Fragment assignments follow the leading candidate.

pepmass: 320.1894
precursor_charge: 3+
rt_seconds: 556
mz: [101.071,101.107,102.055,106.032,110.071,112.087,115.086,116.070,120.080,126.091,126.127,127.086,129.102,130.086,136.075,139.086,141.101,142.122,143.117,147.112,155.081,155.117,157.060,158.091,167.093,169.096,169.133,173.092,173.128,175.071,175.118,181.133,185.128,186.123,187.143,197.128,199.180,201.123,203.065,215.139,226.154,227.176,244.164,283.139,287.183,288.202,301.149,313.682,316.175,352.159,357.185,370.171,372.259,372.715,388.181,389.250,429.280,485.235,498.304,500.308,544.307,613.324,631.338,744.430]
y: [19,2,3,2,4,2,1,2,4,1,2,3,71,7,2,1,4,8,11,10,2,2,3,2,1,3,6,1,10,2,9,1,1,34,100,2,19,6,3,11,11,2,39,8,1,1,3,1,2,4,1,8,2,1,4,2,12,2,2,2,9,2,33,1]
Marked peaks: {"147.112": "y1", "244.164": "y2", "372.259": "y3", "429.280": "y4", "544.307": "y5", "631.338": "y6", "316.175": "y6 2+", "372.715": "y7 2+", "215.139": "b2", "129.102": "y1-H2O", "130.086": "y1-NH3", "226.154": "y2-H2O", "613.324": "y6-H2O", "197.128": "b2-H2O", "187.143": "a2", "173.128": "int IS-CO", "175.071": "int SD-CO", "186.123": "int GK", "199.180": "int LI-CO", "201.123": "int IS", "203.065": "int SD", "227.176": "int LI", "301.149": "int DGK", "388.181": "int SDGK", "101.107": "Imm-K"}
Best match: TLISDGKPK
Chance of being right: 50%
Also possible: TIISDGKPK 50%
Precursor neutral mass: 957.546 Da

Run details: The protein sample was treated with trypsin for digestion. Acquired on Q Exactive HF with HCD.